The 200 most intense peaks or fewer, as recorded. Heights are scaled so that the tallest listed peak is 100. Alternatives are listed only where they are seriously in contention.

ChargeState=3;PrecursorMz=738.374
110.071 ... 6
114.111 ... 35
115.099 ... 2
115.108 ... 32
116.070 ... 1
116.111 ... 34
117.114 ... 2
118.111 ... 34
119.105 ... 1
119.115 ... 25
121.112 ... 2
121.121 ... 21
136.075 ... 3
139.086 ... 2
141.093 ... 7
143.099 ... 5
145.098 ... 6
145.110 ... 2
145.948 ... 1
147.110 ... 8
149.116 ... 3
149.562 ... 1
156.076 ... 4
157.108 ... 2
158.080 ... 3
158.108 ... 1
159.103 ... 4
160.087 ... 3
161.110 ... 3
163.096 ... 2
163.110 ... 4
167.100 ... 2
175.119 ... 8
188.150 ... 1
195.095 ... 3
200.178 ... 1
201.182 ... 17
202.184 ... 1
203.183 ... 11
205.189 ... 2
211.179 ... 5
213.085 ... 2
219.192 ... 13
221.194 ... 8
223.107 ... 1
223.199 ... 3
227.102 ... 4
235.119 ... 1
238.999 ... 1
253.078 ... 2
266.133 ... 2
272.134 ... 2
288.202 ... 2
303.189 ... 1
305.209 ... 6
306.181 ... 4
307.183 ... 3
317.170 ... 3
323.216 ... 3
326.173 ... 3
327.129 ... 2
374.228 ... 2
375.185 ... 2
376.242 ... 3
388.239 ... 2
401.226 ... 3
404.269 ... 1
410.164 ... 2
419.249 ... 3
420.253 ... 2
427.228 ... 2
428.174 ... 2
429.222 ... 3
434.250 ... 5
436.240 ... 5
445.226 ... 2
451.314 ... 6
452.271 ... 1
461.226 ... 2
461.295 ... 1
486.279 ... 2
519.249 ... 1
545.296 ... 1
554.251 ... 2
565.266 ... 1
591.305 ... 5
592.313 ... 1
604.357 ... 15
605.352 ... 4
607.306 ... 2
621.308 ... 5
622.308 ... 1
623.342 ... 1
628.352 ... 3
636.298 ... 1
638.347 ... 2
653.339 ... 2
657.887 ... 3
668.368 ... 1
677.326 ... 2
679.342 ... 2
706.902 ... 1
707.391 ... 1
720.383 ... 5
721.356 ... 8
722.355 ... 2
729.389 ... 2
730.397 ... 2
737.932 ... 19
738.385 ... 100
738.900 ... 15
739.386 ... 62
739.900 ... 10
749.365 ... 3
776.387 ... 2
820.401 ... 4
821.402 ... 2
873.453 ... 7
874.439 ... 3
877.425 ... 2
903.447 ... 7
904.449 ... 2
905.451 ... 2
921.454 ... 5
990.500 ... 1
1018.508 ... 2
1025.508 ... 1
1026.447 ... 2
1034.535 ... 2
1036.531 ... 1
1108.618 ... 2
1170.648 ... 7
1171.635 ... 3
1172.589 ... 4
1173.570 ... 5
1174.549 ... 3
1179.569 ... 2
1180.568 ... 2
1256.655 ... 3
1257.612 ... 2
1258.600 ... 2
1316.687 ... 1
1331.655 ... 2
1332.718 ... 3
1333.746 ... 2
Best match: [+304.2054]-NSDQATLPDNTVAQQVAH
Conf.: probable
Calculated monoisotopic mass: 2212.1027 Da | Matched intensity: 31% | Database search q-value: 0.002 | Order not shown by the fragments: S2-D3, P8-N10, T11-V12, A13-A17
Annotation:
ion	m/z
y1	156.076
y6	653.339
y8 2+	427.228
y11	1179.569
b1	419.249
b3	621.308
b4	749.365
b5	820.401
b6	921.454
b7	1034.535
y5-NH3	565.266
y6-NH3	636.298
b6-H2O	903.447
Imm-H	110.071
intact tag	305.209
tag reporter	114.111
tag reporter	115.108
tag reporter	116.111
tag reporter	117.114
tag reporter	118.111
tag reporter	119.105
tag reporter	119.115
tag reporter	121.112
tag reporter	121.121
b1 isotope	420.253
b3 isotope	622.308
b5 isotope	821.402
b6-H2O isotope	904.449
b6-H2O 2nd isotope	905.451
y11 isotope	1180.568

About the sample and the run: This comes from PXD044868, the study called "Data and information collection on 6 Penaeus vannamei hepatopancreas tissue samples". Origin (species): Penaeus vannamei. Sample conditions: material: hepatopancreas; treatment: white spot syndrome virus infection; time: 12 h post infection. Cleavage enzyme: trypsin. The data come from Q Exactive HF.